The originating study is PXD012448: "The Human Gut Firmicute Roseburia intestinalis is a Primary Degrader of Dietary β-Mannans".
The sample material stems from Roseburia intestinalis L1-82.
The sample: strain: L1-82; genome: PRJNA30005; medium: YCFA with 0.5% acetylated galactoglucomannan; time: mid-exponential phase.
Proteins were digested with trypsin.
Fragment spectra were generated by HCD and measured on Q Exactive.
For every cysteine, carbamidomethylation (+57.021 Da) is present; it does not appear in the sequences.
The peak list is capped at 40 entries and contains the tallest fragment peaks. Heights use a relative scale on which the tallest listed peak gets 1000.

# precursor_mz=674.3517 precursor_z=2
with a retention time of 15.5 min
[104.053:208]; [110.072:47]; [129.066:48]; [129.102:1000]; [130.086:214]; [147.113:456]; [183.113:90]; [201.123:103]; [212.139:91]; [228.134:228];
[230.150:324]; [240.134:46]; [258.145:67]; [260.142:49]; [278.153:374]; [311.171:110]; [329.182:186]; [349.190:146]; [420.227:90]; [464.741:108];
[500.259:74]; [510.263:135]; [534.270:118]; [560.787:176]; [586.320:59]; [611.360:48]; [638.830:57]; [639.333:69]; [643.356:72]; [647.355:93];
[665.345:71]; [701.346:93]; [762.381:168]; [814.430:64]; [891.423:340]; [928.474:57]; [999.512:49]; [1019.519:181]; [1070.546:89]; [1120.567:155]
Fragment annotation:
147.113	y1
278.153	y2
349.190	y3
420.227	y4
534.270	y5
647.355	y6
762.381	y7
891.423	y8
1019.519	y9
510.263	y9^2+
1120.567	y10
560.787	y10^2+
638.830	y12^2+
129.066	b2
228.134	b3
329.182	b4
586.320	b6
701.346	b7
814.430	b8
928.474	b9
464.741	b9^2+
999.512	b10
500.259	b10^2+
1070.546	b11
129.102	y1-18
130.086	y1-17
260.142	y2-18
311.171	b4-18
665.345	precursor-18^2+
183.113	int. VT-18
201.123	int. VT
212.139	int. TK-18
230.150	int. TK
240.134	int. KE-18
258.145	int. KE
104.053	immonium M
639.333	y12^2+ isotope
Matches:
#1 AGVTKEDINAAMK (very high)
Molecular formula: C56H98N16O20S | Theoretical neutral mass: 1346.6864 Da | Bond coverage: 12 of 12 | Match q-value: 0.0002 | Source protein: Glyceraldehyde-3-phosphate dehydrogenase (gap, C7GDN3) | Residues whose order the peaks leave open: none